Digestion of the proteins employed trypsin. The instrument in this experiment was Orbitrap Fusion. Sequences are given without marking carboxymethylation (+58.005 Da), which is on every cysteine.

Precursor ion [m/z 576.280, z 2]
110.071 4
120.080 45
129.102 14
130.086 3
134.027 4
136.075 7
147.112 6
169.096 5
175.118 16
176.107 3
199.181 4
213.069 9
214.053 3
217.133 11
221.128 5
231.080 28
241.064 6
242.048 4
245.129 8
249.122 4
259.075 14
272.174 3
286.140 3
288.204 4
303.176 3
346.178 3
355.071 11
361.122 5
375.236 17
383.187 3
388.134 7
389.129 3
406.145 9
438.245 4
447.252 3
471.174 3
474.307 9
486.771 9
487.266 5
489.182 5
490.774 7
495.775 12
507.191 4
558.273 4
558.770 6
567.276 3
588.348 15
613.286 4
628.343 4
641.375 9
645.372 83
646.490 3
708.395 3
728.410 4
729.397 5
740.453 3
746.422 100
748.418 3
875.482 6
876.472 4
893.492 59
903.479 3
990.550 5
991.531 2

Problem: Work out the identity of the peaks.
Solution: 120.08 = imm. F, 134.03 = a1, 175.12 = y1, 217.13 = int. PF-CO, 231.08 = a2, 241.06 = b2-H2O, 245.13 = int. PF, 259.08 = b2, 288.20 = y2, 346.18 = int. PFT, 375.24 = y3, 388.13 = b3-H2O, 406.15 = b3, 438.25 = y8-H2O^2, 447.25 = y8^2, 474.31 = y4, 486.77 = y9-H2O^2, 487.27 = y9-NH3^2, 489.18 = b4-H2O, 495.78 = y9^2, 507.19 = b4, 567.28 = prec-H2O^2, 588.35 = y5, 628.34 = y6-NH3, 645.37 = y6, 728.41 = y7-H2O, 729.40 = y7-NH3, 746.42 = y7, 875.48 = y8-H2O, 876.47 = y8-NH3, 893.49 = y8, 990.55 = y9

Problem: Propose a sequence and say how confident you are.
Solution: CPFTGNVSIR
Probability correct: 99%